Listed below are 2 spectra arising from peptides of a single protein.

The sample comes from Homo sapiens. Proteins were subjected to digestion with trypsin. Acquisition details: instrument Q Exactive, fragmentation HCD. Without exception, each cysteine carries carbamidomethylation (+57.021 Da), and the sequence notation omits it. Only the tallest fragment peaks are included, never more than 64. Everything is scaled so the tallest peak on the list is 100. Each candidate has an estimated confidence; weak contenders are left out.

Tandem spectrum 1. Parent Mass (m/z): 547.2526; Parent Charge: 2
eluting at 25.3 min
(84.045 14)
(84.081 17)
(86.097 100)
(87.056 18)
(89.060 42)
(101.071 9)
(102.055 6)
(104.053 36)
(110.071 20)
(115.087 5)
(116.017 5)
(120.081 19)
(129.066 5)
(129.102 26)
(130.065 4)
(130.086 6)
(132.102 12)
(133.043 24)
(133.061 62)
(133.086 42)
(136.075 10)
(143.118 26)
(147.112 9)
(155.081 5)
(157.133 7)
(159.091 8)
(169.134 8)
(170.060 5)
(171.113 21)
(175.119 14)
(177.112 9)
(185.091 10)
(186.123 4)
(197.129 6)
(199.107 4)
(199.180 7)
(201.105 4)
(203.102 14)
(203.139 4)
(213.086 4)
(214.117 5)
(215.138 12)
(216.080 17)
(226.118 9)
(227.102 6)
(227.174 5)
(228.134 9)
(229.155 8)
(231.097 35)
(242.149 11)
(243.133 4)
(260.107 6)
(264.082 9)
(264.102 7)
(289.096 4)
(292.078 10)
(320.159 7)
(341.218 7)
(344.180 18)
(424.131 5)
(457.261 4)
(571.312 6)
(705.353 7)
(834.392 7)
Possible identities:
1) TELLNVCMN (prob. 99%)
Peak labels: [(84.045, "immonium E-H2O"), (86.097, "immonium L/I"), (87.056, "immonium N"), (102.055, "immonium E"), (104.053, "immonium M"), (133.043, "immonium C(cam)"), (133.061, "y1+"), (203.102, "a2+"), (213.086, "b2-H2O+"), (231.097, "b2+"), (264.102, "y2+"), (341.218, "internal LLN"), (344.180, "b3+"), (424.131, "y3+"), (457.261, "b4+"), (571.312, "b5+")]

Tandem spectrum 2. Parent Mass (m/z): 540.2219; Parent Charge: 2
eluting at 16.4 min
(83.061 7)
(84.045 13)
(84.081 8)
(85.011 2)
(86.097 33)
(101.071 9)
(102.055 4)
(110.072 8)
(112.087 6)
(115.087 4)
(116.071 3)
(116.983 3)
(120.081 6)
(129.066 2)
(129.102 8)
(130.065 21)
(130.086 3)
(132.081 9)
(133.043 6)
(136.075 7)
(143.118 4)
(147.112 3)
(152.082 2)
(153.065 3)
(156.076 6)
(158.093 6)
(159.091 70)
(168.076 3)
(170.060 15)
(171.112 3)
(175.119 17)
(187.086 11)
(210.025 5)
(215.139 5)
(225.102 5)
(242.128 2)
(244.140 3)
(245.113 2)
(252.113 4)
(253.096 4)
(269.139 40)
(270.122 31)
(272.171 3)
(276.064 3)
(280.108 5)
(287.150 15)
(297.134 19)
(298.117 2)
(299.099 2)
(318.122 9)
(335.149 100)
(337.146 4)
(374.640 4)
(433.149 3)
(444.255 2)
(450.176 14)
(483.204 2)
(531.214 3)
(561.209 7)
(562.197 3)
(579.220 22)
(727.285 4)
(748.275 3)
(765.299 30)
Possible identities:
1) QWWEDCR (prob. 99%)
Peak labels: [(84.045, "immonium E-H2O"), (101.071, "a1+"), (102.055, "immonium E"), (112.087, "immonium R-NH3"), (133.043, "immonium C(cam)"), (158.093, "y1-NH3+"), (159.091, "immonium W"), (175.119, "y1+"), (276.064, "internal DC"), (287.150, "a2+"), (297.134, "b2-H2O+"), (298.117, "b2-NH3+"), (318.122, "y2-NH3+"), (335.149, "y2+"), (374.640, "y5-NH3++"), (433.149, "y3-NH3+"), (450.176, "y3+"), (531.214, "prec-H2O++"), (561.209, "y4-H2O+"), (562.197, "y4-NH3+"), (579.220, "y4+"), (727.285, "b5-H2O+"), (748.275, "y5-NH3+"), (765.299, "y5+")]

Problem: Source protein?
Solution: Folate receptor alpha (FOLR1, P15328).

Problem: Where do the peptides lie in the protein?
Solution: TELLNVCMN (31-39), QWWEDCR (141-147).

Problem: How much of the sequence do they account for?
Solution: The peptides include 16 of the 257 residues of the protein (6%).